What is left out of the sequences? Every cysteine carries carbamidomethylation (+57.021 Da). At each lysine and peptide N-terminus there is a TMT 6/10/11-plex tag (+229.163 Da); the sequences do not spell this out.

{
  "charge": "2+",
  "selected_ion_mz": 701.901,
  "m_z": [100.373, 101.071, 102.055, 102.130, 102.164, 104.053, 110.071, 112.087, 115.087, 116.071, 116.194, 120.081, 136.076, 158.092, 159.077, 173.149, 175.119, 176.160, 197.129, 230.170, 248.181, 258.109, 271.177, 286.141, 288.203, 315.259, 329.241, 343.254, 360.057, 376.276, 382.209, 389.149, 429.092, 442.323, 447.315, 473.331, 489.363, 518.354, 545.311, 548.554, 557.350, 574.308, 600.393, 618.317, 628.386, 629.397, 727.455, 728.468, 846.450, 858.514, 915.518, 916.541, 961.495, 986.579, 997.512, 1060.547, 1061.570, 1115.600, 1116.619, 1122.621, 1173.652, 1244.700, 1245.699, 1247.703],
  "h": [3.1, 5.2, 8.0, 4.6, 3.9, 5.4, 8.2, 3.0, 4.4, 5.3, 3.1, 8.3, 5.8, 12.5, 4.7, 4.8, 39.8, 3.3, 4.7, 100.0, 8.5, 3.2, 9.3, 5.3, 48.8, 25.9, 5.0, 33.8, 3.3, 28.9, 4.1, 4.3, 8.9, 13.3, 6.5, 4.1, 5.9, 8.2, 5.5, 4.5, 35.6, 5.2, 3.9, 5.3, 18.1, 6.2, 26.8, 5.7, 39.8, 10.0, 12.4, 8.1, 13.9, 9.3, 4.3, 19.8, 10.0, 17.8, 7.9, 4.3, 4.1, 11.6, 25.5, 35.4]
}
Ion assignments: 175.119 -> y1, 288.203 -> y2, 846.450 -> y8, 1060.547 -> y10, 343.254 -> b1, 442.323 -> b2, 557.350 -> b3, 628.386 -> b4, 727.455 -> b5, 915.518 -> b7, 1115.600 -> b9, 158.092 -> y1-NH3, 271.177 -> y2-NH3, 315.259 -> a1, 600.393 -> a4, 258.109 -> internal-GAE, 286.141 -> internal-VDA, 389.149 -> internal-MGAE, 102.055 -> imm. E, 104.053 -> imm. M, 112.087 -> imm. R-NH3, 230.170 -> intact tag
Rank 1: LVDAVMGAEIR
Probability correct: 99%
Calculated monoisotopic mass: 1401.7853 Da
Share of listed intensity explained: 60%
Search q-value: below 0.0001
Measured neutral mass: 1401.787 Da
Residues the ladder does not order: M6-G7, A8-E9

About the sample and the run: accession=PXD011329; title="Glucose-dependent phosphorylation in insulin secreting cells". The analysed material came from Rattus norvegicus. The sample: strain: INS-1E; material: cell lysate; medium: Krebs-Ringer bicarbonate HEPES buffer; multiplexed conditions: high glucose 16.7 mM and low glucose 2.5 mM at 5, 30 and 60 min. Enzyme used for proteolysis: trypsin. Acquired on LTQ Orbitrap Elite.